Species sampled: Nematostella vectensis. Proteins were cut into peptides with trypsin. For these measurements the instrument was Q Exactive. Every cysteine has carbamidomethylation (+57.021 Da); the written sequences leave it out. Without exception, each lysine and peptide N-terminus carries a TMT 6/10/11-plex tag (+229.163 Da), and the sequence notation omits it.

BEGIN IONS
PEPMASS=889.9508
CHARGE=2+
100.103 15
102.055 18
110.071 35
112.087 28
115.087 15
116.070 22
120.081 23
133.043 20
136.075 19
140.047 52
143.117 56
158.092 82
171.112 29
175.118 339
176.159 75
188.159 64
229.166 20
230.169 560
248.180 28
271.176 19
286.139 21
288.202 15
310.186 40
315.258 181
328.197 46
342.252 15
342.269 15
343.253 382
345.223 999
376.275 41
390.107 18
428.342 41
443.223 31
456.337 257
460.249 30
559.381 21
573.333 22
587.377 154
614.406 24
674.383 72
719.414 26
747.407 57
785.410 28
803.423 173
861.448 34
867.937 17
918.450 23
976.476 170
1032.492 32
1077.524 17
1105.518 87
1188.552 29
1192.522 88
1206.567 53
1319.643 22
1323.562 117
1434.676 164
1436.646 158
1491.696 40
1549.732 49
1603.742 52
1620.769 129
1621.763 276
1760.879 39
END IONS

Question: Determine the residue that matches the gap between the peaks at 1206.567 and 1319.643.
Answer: The gap amounts to 113.076; the matching residue is leucine or isoleucine (L/I) at residue mass 113.084.

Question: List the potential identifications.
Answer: LLMCNDETLDGIR
Probability correct: 99%

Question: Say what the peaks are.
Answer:
  345.223 y3
  230.169 whole tag
  343.253 b1
  175.118 y1
  456.337 b2
  315.258 a1
  803.423 y7
  976.476 b6
  1434.676 b10
  1436.646 y12
  587.377 b3
  1323.562 y11
  1192.522 y10
  1105.518 b7
  158.092 y1-17
  674.383 y6
  747.407 b4
  143.117 int(GI-28)
  1206.567 b8
  328.197 y3-17
  428.342 a2
  1491.696 b11
  861.448 b5
  1032.492 y9
  443.223 y4-17
  460.249 y4
  1188.552 b8-18
  171.112 int(GI)
  785.410 y7-18
  112.087 R-17 immonium
  719.414 a4
  918.450 y8
  573.333 y5
  1319.643 b9
  286.139 int(LDG)
  559.381 a3
  133.043 C(cam) immonium
  271.176 y2-17
  102.055 E immonium
  390.107 int(CND)
  1077.524 a7
  288.202 y2

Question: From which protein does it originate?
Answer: Phospholipid-transporting ATPase (NEMVEDRAFT_v1g10129, A7SJW8), residues 679 to 691.

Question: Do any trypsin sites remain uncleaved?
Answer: No missed sites.